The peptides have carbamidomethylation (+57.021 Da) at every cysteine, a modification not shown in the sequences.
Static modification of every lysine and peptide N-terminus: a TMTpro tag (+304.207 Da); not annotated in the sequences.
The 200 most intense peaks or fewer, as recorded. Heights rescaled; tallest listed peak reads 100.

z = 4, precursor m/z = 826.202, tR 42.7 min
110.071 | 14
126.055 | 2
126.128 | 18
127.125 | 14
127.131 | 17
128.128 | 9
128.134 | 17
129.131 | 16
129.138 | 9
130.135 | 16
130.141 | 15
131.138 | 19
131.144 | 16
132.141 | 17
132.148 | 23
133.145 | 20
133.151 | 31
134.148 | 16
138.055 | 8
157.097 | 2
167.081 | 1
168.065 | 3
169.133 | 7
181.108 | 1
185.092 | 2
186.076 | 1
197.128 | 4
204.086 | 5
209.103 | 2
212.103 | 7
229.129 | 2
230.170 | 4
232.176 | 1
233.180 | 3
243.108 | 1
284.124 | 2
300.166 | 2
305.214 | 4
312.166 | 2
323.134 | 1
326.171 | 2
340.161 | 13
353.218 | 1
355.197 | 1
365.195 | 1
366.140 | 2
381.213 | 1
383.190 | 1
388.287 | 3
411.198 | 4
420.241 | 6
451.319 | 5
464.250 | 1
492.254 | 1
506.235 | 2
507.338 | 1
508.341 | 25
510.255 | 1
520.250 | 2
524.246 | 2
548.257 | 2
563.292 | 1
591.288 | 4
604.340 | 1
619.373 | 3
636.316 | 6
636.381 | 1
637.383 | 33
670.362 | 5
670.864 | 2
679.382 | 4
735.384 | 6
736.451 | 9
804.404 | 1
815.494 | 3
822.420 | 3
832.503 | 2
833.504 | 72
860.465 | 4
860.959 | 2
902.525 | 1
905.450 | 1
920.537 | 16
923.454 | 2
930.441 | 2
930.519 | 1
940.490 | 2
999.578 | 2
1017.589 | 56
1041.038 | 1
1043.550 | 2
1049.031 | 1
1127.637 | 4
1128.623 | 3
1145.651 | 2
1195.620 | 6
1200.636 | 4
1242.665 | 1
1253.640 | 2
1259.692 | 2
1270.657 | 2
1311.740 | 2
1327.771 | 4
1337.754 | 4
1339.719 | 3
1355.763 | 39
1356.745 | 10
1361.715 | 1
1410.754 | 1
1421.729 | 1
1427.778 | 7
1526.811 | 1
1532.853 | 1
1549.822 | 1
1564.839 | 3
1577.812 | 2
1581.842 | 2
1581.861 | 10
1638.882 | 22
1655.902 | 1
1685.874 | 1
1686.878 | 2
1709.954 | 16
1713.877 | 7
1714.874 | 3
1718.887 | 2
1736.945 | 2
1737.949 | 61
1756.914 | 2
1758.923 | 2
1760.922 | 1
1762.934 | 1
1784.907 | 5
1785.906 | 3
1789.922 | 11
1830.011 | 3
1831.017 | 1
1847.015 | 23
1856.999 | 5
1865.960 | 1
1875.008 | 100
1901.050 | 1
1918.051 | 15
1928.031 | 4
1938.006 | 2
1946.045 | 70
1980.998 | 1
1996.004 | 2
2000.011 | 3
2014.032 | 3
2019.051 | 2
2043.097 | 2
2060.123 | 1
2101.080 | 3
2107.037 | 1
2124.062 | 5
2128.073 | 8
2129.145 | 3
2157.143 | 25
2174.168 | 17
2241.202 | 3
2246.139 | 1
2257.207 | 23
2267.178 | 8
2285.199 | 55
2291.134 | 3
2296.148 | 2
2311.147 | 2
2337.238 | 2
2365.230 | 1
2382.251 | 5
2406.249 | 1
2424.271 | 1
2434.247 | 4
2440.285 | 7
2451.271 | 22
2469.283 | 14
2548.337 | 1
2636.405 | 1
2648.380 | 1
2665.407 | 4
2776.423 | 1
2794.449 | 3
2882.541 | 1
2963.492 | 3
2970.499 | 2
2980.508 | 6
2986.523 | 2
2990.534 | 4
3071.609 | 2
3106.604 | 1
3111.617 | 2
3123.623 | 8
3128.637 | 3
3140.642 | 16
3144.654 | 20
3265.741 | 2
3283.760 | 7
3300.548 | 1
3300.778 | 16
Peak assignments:
ion	m/z
y1 +K	451.319
y2 +G	508.341
y3 +E	637.383
y4 +V	736.451
y5 +P	833.504
y6 +S	920.537
y7 +P	1017.589
y8 +Q	1145.651
y9 +N	1259.692
y10 +P	1356.745
y11 +A	1427.778
y12 +H	1564.839
y22	2882.541
b1 +D	420.241
b3 +SE	636.316
b4 +V	735.384
b5 +S	822.420
b7 +TK	1355.763
b9 +PE	1581.861
b10 +G	1638.882
b11 +V	1737.949
b12 +H	1875.008
b13 +A	1946.045
b14 +P	2043.097
b15 +N	2157.143
b16 +Q	2285.199
b17 +P	2382.251
b18 +S	2469.283
b20 +PV	2665.407
b21 +E	2794.449
y3-H2O	619.373
y5-H2O	815.494
y6-H2O	902.525
y7-H2O	999.578
y8-H2O	1127.637
y8-NH3	1128.623
y9-NH3	1242.665
y10-NH3	1339.719
y10-NH3²⁺	670.362
y11-NH3	1410.754
b5-H2O	804.404
b6-H2O	905.450
b7-H2O	1337.754
b11-H2O²⁺	860.465
b12-H2O	1856.999
b13-H2O	1928.031
b16-H2O	2267.178
b17-NH3	2365.230
b18-H2O	2451.271
b19-H2O	2548.337
b20-NH3	2648.380
b21-H2O	2776.423
a7	1327.771
a11	1709.954
a12	1847.015
a13	1918.051
a15	2129.145
a16	2257.207
int(GV)	157.097
int(PS-H2O)	167.081
int(PV-CO)	169.133
int(HA-CO)	181.108
int(PS)	185.092
int(PV)	197.128
int(HA)	209.103
int(PN)	212.103
int(NQ)	243.108
int(PEG)	284.124
int(PVE)	326.171
int(PNQ)	340.161
int(GVHA)	365.195
int(PSPV)	381.213
int(PEGV)	383.190
int(APNQ)	411.198
int(PSPVE)	510.255
int(PEGVH)	520.250
int(PNQPS)	524.246
int(PEGVHA)	591.288
H immonium	110.071
cleaved tag	305.214
reporter ion	126.128
reporter ion	127.125
reporter ion	127.131
reporter ion	128.128
reporter ion	128.134
reporter ion	129.131
reporter ion	129.138
reporter ion	130.135
reporter ion	130.141
reporter ion	131.138
reporter ion	131.144
reporter ion	132.141
reporter ion	132.148
reporter ion	133.145
reporter ion	133.151
reporter ion	134.148
y10-NH3²⁺ isotope	670.864
b11-H2O²⁺ isotope	860.959
Best hit: DSEVSTKPEGVHAPNQPSPVEGK (prob. 0.99)
Modifications: only the fixed ones; Molecular formula: C125[13C]21H236N32[15N]6O47; Calculated mass: 3300.7772 Da; Bond coverage: 19 of 22; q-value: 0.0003; Source protein: Reticulon-1 (Rtn1, Q64548); Position in protein: 224-246; Taxon: Rattus norvegicus; Stretches of unproven order: S2-E3, T6-K7, P8-E9

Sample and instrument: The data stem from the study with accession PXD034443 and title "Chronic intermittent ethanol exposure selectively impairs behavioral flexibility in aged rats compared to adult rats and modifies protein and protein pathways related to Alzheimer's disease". The sample analysed here came from Rattus norvegicus. Sample details: material: hippocampus; time: young adult (8 weeks old at start); tmt mix: ethanol gavage and water gavage rats; fraction: 18. Proteolysis: trypsin. MS instrument: Q Exactive HF.